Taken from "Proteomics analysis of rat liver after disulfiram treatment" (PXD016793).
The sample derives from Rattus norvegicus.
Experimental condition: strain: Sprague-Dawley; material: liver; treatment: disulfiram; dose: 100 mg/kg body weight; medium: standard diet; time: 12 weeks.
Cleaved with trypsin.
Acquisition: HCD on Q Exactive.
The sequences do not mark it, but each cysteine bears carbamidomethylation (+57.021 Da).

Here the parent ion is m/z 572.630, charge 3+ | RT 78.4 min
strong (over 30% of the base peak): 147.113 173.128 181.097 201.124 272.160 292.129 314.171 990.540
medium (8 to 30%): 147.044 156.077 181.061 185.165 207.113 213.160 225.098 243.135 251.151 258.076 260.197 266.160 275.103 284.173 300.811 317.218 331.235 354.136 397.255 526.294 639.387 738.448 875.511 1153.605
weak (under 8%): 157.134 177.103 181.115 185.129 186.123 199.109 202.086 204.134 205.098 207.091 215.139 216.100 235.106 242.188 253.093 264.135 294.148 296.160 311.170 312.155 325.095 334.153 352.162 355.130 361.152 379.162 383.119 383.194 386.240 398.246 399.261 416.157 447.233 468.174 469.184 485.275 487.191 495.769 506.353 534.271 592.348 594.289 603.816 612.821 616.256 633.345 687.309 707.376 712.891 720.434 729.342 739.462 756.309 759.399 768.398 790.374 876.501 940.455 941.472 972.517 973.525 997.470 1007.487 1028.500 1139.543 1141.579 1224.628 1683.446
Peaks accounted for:
mz,ion
147.113,y1
284.173,y2
397.255,y3
526.294,y4
639.387,y5
738.448,y6
875.511,y7
990.540,y8
495.769,y8++
1153.605,y9
1224.628,y10
612.821,y10++
712.891,y12++
292.129,b2
379.162,b3
266.160,y2-H2O
720.434,y6-H2O
972.517,y8-H2O
973.525,y8-NH3
603.816,y10-H2O++
768.398,y13-NH3++
275.103,b2-NH3
361.152,b3-H2O
264.135,a2
272.160,internal-SLA
352.162,internal-N(+0.98)HV
416.157,internal-YN(+0.98)H
487.191,internal-AYN(+0.98)H
Match: YQSLAYN(+0.98)HVLEIHK
Confidence in the match: confident, 99%
Modifications: deamidation on N7
Share of listed intensity explained: 35%
Backbone bonds with an ion: 12 of 13
From protein: Alanine--glyoxylate aminotransferase 2, mitochondrial (Agxt2, Q64565)
Neutral mass: 1714.868 Da
Stretches of unproven order: Y1-Q2